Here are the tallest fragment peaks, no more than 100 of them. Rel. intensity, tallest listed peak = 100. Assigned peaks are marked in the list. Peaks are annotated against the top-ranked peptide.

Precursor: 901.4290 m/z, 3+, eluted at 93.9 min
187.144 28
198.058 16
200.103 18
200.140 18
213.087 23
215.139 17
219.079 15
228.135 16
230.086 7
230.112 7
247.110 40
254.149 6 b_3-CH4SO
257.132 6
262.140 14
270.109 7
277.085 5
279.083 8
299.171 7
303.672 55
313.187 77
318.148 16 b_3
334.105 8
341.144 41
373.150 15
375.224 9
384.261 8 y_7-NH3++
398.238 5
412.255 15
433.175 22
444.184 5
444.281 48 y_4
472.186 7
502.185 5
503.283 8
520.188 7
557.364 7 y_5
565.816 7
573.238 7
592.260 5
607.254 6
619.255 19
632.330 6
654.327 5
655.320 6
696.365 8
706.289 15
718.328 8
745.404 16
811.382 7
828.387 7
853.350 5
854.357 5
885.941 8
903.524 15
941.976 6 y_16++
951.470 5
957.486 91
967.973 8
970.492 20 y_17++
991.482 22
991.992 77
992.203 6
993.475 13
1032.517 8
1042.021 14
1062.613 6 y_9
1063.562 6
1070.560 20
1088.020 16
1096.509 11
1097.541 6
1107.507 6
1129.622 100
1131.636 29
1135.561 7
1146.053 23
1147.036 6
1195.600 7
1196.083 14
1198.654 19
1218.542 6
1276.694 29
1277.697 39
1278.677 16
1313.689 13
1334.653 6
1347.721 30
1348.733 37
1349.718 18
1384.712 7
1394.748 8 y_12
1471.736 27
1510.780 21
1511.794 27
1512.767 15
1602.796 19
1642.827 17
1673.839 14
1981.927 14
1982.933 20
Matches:
1) GIM[Oxidation]MENAGPDFEGQFYDKVLPTVK (probable)
PTMs: oxidation on M3
Cleavages seen: 7 of 23
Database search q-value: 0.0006
Source protein: Isoleucine--tRNA ligase (ileS, Q8DVD3)
Residues: 354-377
Observed mass: 2701.265 Da
Likely also present: LAQVVQENFAMSADKLPDIEQIDK (3+, m/z 901.47): 262.140 -> y_2; 313.187 -> b_3; 375.224 -> y_3; 412.255 -> b_4; 503.283 -> y_4; 745.404 -> y_6; 957.486 -> y_8; 1313.689 -> y_11; 1602.796 -> y_14; 1673.839 -> y_15

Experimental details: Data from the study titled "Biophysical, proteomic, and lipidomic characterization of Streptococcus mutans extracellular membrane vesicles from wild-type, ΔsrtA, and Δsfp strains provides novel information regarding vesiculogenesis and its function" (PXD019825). Sampled organism(s): Streptococcus mutans serotype C. The digestion used trypsin. Source instrument: Q Exactive HF.